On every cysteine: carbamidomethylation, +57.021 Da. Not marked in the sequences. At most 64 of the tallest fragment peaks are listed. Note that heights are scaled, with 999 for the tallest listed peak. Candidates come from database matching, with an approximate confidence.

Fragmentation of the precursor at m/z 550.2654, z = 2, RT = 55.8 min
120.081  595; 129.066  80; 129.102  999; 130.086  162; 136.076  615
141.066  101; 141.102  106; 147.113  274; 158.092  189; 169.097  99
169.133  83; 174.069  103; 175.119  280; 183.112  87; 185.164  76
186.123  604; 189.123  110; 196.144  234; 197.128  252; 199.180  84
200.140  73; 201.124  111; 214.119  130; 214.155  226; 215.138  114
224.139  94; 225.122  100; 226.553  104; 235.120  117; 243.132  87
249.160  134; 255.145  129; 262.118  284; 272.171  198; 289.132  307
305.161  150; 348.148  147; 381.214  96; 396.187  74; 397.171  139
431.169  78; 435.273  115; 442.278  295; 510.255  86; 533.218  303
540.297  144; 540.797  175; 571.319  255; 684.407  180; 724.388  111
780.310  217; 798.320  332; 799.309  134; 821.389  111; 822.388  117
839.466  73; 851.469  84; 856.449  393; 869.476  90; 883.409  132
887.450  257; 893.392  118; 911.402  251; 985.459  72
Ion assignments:
189.123 → y2+
235.120 → b2+
798.320 → b7+
911.402 → b8+
348.148 → b3-H2O+
780.310 → b7-H2O+
893.392 → b8-H2O+
883.409 → a8+
136.076 → imm(Y)
Peptide matches: {"HPMPYGDLVA": 0.50}
Neutral mass: 1098.516 Da

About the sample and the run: Sample origin: Fervidobacterium pennivorans DSM 9078. Conditions of this sample: strain: DSM 9078; genome: CP003260. Digestion: trypsin. Acquisition was done on Orbitrap Exploris 480.